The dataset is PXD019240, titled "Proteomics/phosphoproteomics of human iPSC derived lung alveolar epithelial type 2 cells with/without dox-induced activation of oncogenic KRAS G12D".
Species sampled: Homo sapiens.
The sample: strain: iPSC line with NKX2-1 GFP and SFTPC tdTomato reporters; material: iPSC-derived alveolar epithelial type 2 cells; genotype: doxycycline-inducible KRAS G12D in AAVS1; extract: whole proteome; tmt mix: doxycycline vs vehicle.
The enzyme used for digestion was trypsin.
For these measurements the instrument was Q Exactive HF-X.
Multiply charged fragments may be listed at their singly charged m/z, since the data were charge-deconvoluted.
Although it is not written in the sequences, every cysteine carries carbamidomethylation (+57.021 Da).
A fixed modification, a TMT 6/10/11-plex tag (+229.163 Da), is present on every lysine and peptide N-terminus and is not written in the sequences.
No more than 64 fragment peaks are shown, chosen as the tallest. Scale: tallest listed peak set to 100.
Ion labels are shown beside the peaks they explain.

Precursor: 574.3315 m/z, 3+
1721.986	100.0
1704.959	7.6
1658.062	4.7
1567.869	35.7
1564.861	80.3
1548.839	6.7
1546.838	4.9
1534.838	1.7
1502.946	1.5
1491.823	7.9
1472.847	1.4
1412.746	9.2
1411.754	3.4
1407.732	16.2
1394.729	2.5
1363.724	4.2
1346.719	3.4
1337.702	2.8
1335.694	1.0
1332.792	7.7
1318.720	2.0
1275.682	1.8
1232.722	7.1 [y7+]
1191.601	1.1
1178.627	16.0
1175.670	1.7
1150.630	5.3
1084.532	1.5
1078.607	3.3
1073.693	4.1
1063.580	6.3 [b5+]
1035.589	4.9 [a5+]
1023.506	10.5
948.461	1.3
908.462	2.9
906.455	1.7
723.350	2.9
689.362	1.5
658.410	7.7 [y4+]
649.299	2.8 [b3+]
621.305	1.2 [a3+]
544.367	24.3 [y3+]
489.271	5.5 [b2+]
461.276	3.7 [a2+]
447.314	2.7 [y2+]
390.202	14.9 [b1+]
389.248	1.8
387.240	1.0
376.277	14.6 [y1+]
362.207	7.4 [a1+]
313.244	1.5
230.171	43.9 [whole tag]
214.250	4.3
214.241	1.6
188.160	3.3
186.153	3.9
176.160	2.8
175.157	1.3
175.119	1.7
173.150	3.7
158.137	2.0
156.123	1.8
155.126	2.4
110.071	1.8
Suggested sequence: CVCGKNPAK [0.99]
PTMs: only the fixed ones; Precursor mass error: -0.3 ppm; Explained intensity: 27%; Source protein: Bifunctional glutamate/proline--tRNA ligase (EPRS1, P07814); Precursor neutral mass: 1719.973 Da